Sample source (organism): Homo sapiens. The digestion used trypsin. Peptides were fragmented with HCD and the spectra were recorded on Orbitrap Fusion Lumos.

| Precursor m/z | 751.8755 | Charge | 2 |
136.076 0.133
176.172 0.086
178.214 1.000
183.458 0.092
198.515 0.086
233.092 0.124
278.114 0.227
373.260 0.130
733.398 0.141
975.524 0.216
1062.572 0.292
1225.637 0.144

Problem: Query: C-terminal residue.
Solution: It is arginine (R).

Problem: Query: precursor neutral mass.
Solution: Mass (neutral) 1501.736 Da, computed as (m/z − 1.00728) × 2.

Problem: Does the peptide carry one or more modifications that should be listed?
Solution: Yes: a diglycine remnant of ubiquitin on K5 and carbamidomethylation on C6.

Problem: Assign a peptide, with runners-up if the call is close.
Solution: YNYSK(+114.04)C(+57.02)TVVVR
Est. probability: 0.99

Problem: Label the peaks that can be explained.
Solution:
  136.076 imm. Y
  278.114 b2
  373.260 y3
  733.398 y6
  975.524 y7
  1062.572 y8
  1225.637 y9

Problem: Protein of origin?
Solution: DNA-dependent protein kinase catalytic subunit (PRKDC, P78527), residues 1330 to 1340.

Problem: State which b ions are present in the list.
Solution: b2.

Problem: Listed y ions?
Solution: y3, y6, y7, y8 and y9.